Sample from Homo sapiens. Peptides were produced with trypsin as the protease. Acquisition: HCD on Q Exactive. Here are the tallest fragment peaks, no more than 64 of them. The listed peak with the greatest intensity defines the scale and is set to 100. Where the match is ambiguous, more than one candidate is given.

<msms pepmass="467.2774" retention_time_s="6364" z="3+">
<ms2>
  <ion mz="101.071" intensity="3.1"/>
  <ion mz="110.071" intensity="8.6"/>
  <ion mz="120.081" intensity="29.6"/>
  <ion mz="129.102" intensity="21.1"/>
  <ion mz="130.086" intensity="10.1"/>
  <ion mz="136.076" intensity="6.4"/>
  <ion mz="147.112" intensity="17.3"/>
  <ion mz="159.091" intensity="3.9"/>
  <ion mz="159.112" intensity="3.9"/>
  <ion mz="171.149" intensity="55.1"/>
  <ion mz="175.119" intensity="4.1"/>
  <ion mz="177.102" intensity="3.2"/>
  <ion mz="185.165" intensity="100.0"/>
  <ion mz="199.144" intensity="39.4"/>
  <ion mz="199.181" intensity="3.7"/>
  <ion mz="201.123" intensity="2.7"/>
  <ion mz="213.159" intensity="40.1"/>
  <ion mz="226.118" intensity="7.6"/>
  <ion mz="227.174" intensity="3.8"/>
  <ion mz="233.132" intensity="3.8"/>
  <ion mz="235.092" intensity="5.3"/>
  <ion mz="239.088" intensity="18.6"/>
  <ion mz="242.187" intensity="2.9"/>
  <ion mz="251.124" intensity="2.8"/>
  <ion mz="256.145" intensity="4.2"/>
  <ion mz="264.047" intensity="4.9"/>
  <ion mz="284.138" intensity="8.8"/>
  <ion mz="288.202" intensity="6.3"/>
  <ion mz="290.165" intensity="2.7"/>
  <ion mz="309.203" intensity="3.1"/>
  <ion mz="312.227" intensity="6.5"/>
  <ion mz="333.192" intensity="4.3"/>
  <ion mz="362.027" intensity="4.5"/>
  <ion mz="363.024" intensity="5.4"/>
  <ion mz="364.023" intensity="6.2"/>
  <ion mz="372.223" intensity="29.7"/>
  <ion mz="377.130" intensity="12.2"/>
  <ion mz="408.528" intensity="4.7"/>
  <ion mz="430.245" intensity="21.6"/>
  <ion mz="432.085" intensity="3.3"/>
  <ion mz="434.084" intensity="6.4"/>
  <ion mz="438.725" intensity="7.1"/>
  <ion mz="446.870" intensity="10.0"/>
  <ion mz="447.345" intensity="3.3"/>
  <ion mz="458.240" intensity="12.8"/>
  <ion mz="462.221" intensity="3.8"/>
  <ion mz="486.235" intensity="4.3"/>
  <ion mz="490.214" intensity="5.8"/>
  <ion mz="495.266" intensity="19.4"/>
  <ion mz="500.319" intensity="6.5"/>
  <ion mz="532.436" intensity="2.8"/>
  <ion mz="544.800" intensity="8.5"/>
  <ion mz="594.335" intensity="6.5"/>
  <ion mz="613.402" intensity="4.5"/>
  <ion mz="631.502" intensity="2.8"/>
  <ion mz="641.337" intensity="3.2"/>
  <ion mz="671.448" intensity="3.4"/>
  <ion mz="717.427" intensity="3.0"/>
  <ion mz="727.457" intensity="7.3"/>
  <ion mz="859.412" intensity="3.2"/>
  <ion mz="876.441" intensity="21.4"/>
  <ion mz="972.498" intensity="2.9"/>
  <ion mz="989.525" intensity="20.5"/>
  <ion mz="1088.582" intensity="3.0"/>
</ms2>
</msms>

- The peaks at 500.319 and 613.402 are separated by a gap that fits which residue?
  The step is 113.083; leucine or isoleucine (L/I) has residue mass 113.084 and matches it.

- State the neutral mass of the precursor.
  (m/z − 1.00728) × 3 = 1398.810 Da.

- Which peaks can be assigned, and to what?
  147.112,y1 +K
372.223,y3 +PQ
500.319,y4 +K
613.402,y5 +L
876.441,y7 +C(mmts)N
438.725,y7++
989.525,y8 +L
495.266,y8++
544.800,y9++ +V
594.335,y10++ +V
213.159,b2 +LV
312.227,b3 +V
129.102,y1-H2O
130.086,y1-NH3
859.412,y7-NH3
972.498,y8-NH3
185.165,a2
171.149,int VV-CO
199.144,int VV
226.118,int PQ
242.187,int LK
264.047,int C(mmts)N
377.130,int LC(mmts)N
490.214,int LC(mmts)NL
101.071,imm. Q

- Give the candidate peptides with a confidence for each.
  LVVVLC(mmts)NLKPQK (confidence 99%)

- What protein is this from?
  Tyrosine--tRNA ligase, cytoplasmic (YARS1, P54577), residues 419 to 430.

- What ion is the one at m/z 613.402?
  m/z 613.402 = y5; the last 5 residues (LKPQK), charge 1+.

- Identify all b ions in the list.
  b2 and b3.